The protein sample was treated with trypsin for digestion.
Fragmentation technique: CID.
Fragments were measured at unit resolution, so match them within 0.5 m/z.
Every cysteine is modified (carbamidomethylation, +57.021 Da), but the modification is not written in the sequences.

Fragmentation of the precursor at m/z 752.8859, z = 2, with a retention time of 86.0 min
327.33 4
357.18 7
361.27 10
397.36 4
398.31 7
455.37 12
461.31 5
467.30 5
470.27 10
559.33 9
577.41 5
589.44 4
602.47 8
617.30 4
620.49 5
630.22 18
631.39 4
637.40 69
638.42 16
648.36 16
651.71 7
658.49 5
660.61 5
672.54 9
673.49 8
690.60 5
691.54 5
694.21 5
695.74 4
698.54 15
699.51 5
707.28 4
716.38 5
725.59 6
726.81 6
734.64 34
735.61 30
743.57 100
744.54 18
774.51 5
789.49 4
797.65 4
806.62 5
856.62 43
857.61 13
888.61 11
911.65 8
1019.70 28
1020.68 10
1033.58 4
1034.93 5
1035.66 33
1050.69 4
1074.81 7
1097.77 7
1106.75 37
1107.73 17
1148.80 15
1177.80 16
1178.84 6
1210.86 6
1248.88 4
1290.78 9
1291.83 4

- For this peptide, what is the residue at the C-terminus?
  K, lysine.

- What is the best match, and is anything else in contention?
  NNQIFNTAFSVNK[Label:13C(6)15N(2)]
Conf.: 99%

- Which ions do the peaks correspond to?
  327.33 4 unknown
357.18 7 b3
361.27 10 unknown
397.36 4 unknown
398.31 7 unknown
455.37 12 y4
461.31 5 unknown
467.30 5 unknown
470.27 10 b4
559.33 9 unknown
577.41 5 unknown
589.44 4 a5
602.47 8 y5
617.30 4 b5
620.49 5 unknown
630.22 18 unknown
631.39 4 unknown
637.40 69 unknown
638.42 16 unknown
648.36 16 unknown
651.71 7 unknown
658.49 5 unknown
660.61 5 unknown
672.54 9 unknown
673.49 8 unknown
690.60 5 unknown
691.54 5 unknown
694.21 5 unknown
695.74 4 unknown
698.54 15 unknown
699.51 5 unknown
707.28 4 unknown
716.38 5 unknown
725.59 6 unknown
726.81 6 unknown
734.64 34 unknown
735.61 30 unknown
743.57 100 p-H2O++
744.54 18 unknown
774.51 5 y7
789.49 4 unknown
797.65 4 unknown
806.62 5 unknown
856.62 43 unknown
857.61 13 unknown
888.61 11 y8
911.65 8 unknown
1019.70 28 unknown
1020.68 10 unknown
1033.58 4 b9-NH3
1034.93 5 unknown
1035.66 33 y9
1050.69 4 b9
1074.81 7 unknown
1097.77 7 unknown
1106.75 37 unknown
1107.73 17 unknown
1148.80 15 y10
1177.80 16 unknown
1178.84 6 unknown
1210.86 6 unknown
1248.88 4 unknown
1290.78 9 unknown
1291.83 4 unknown

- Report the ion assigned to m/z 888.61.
  The m/z 888.61 peak is y8, meaning the last 8 residues (NTAFSVNK), charge 1+.